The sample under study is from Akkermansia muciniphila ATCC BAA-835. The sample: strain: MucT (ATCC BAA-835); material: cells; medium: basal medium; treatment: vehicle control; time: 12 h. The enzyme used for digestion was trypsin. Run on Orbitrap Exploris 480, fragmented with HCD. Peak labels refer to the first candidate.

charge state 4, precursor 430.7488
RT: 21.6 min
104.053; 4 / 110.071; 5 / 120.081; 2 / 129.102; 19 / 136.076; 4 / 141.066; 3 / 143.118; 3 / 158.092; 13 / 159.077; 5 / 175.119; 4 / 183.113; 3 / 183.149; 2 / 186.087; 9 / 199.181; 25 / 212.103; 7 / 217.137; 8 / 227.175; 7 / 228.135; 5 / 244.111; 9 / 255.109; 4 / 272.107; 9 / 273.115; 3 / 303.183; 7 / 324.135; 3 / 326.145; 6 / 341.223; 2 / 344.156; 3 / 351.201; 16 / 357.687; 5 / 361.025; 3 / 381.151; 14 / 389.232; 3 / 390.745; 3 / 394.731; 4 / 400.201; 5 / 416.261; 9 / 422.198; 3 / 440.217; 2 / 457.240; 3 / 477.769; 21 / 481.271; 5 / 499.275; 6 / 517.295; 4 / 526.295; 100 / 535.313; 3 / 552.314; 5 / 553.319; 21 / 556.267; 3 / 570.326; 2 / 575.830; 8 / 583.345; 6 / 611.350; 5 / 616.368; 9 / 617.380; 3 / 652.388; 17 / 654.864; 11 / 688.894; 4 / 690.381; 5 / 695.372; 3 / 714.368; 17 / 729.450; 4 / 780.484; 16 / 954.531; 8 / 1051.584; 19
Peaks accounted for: y1 +R at 175.119, y4 +LGA at 416.261, y5 +H at 553.319, y6 +V at 652.388, y7 +K at 780.484, y7^2+ at 390.745, y8 +C(pam) at 954.531, y8^2+ at 477.769, y9 +P at 1051.584, y9^2+ at 526.295, y9^3+ at 351.201, y10^2+ +V at 575.830, y11^2+ +A at 611.350, y12^2+ +S at 654.864, y13^2+ +A at 690.381, b2 +LL at 227.175, b6 at 570.326, y1-17 at 158.092, b6-18 at 552.314, a2 at 199.181, int. AS-18 at 141.066, int. AS at 159.077, int. NA at 186.087, int. LN at 228.135, int. PC(pam)-28 at 244.111, int. PC(pam) at 272.107, int. NASA at 344.156, int. PC(pam)K at 400.201, imm. H at 110.071
Rank 1: LLNASAVPC(pam)KVHLGAR (probable)
Modifications: propionamide on C9
Monoisotopic mass: 1718.9614 Da
Error: +2.7 ppm
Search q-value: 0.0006
Protein's organism: Akkermansia muciniphila
Order not fixed by the main ion series: L13-A15